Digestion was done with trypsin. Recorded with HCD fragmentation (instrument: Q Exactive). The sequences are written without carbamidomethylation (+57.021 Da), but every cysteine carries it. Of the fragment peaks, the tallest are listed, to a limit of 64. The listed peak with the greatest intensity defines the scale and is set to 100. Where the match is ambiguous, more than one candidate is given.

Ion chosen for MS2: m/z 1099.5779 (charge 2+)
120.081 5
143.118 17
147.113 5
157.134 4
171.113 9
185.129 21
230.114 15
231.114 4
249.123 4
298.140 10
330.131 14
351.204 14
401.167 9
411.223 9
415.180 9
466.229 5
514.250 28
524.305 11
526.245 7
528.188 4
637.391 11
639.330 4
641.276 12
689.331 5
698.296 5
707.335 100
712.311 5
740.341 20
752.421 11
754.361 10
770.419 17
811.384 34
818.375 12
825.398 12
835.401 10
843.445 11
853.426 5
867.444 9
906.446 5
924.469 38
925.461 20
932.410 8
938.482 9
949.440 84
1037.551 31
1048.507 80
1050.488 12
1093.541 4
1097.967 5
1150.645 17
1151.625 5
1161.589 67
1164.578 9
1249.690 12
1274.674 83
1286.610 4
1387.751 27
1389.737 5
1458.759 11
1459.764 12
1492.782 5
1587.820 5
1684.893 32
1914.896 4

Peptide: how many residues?
The peptide is 21 residues long.

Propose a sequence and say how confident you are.
LAVDDPEAILLVNQPGSDGFK, 99%

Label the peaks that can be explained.
147.113 → y1
351.204 → y3
466.229 → y4
707.335 → y7
835.401 → y8
949.440 → y9
1048.507 → y10
1161.589 → y11
1274.674 → y12
1387.751 → y13
1684.893 → y16
185.129 → b2
514.250 → b5
740.341 → b7
811.384 → b8
924.469 → b9
1037.551 → b10
1150.645 → b11
689.331 → y7-H2O
818.375 → y8-NH3
932.410 → y9-NH3
157.134 → a2
143.118 → int(AV-CO)
171.113 → int(AV)
298.140 → int(PEA)
330.131 → int(VDD)
401.167 → int(AVDD)
411.223 → int(PEAI)
524.305 → int(PEAIL)
637.391 → int(PEAILL)
120.081 → imm(F)

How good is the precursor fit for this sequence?
Using the theoretical m/z of 1099.5706, one obtains an error of +6.6 ppm.